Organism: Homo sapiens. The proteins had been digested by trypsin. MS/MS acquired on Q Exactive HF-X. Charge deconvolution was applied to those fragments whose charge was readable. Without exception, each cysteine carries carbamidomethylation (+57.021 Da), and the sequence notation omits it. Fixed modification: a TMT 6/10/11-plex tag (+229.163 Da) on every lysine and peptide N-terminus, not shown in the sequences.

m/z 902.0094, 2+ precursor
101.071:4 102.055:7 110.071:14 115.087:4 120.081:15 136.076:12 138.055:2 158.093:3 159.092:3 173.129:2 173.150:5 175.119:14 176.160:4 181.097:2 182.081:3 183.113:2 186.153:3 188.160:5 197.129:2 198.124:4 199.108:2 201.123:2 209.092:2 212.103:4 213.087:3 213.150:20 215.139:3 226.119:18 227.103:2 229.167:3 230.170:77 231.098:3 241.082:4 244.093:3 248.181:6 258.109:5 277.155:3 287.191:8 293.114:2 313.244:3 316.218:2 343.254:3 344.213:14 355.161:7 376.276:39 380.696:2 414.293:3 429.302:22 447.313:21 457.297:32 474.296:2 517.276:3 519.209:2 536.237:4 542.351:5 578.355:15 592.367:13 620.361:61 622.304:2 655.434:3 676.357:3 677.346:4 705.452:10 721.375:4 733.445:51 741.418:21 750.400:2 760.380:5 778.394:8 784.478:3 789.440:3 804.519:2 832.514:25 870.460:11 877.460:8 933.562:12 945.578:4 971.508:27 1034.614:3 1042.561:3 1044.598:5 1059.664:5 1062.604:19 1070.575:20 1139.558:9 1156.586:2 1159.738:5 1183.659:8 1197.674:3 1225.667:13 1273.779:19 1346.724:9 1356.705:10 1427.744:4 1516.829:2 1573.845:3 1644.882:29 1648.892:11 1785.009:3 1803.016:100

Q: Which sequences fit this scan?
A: GGLYIVTEYMAK
Conf.: secure

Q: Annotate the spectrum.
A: y1 +K 376.276, y2 +A 447.313, y3 +M 578.355, y4 +Y 741.418, y5 +E 870.460, y6 +T 971.508, y7 +V 1070.575, y8 +I 1183.659, y9 +Y 1346.724, y11 +GL 1516.829, b1 +G 287.191, b2 +G 344.213, b3 +L 457.297, b4 +Y 620.361, b5 +I 733.445, b6 +V 832.514, b7 +T 933.562, b8 +E 1062.604, b9 +Y 1225.667, b10 +M 1356.705, b11 +A 1427.744, y11-NH3^2 750.400, b8-H2O 1044.598, a2 316.218, a3 429.302, a4 592.367, a5 705.452, a6 804.519, a8 1034.614, a9 1197.674, parent 1803.016, internal-VT-CO 173.129, internal-VT-H2O 183.113, internal-VT 201.123, internal-TE-H2O 213.087, internal-TE 231.098, internal-LY 277.155, internal-EY 293.114, immonium E 102.055, immonium Y 136.076, tag ion 230.170

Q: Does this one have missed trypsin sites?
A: None were missed.

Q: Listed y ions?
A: y1, y2, y3, y4, y5, y6, y7, y8, y9 and y11.

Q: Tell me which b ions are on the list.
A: b1, b2, b3, b4, b5, b6, b7, b8, b9, b10 and b11.

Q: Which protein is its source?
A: Tyrosine-protein kinase CSK (CSK, P41240), residues 260 to 271.